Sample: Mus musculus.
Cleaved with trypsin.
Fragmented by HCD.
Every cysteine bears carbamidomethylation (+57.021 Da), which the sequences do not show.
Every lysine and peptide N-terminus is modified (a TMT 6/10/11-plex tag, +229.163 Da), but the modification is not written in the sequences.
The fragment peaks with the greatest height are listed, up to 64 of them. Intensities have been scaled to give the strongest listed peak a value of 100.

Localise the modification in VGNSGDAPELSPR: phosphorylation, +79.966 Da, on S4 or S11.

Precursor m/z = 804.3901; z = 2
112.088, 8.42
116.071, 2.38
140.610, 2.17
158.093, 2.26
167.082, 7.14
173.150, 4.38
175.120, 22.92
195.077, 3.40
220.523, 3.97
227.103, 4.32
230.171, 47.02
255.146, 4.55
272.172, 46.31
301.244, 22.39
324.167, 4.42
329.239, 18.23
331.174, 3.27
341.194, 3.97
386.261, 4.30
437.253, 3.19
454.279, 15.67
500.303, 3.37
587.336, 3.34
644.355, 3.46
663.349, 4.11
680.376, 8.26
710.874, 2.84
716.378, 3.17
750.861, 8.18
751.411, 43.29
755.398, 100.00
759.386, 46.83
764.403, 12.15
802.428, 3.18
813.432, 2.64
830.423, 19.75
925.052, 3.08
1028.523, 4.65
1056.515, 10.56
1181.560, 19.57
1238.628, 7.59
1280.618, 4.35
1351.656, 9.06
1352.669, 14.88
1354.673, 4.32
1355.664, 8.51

With the modification on S11 there is a fit to b6 at 759.386, b7 at 830.423 and b9 at 1056.515; with it on S4 there is not. The residue carrying it is S11: VGNSGDAPELS[Phospho]PR.

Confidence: 0.99
Fragment assignments:
175.120	y1
272.172	y2
329.239	b1
386.261	b2
500.303	b3
587.336	b4
644.355	b5
759.386	b6
830.423	b7
1056.515	b9
158.093	y1-17
255.146	y2-17
341.194	y3-98
454.279	y4-98
680.376	y6-98
751.411	y7-98
1181.560	y12-98
1238.628	b11-98
301.244	a1
802.428	a7
1028.523	a9
755.398	precursor-98^2+
227.103	internal PE
112.088	imm(R-17)
230.171	whole tag